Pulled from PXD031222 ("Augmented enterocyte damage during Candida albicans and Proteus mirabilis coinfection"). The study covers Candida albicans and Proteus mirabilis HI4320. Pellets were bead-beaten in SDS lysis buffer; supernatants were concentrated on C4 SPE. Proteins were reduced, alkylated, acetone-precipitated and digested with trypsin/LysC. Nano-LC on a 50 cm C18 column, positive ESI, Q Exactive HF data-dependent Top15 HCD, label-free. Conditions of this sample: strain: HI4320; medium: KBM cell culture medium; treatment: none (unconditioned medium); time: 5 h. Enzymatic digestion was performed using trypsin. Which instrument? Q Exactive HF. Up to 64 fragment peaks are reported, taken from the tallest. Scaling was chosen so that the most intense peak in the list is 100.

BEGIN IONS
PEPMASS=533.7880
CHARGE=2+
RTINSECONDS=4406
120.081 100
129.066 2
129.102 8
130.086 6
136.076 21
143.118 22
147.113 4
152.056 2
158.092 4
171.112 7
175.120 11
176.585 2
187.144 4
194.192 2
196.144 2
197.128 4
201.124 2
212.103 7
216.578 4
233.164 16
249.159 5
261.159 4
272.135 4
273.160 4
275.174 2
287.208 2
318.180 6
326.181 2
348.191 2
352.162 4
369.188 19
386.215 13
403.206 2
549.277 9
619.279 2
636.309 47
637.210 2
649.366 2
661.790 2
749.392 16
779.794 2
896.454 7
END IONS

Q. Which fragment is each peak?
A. y_1 = 175.120, y_3 = 386.215, y_4 = 549.277, y_5 = 636.309, y_6 = 749.392, y_7 = 896.454, b_2 = 171.112, b_3 = 318.180, y_1-NH3 = 158.092, y_2-NH3 = 272.135, y_3-NH3 = 369.188, y_5-NH3 = 619.279, a_2 = 143.118, int(IS) = 201.124, int(PN) = 212.103, int(LF-CO) = 233.164, int(LF) = 261.159, int(FIS) = 348.191, immonium F = 120.081, immonium Y = 136.076

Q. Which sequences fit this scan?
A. GLFISYPNR (prob. 99%)

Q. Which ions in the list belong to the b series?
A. b2 and b3.

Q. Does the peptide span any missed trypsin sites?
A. Missed cleavages: none.

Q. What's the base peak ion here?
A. m/z 120.081, ion immonium F, the immonium ion of phenylalanine.

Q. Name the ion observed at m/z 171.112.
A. The ion at m/z 171.112 is b_2, corresponding to the first 2 residues (GL), charge 1+.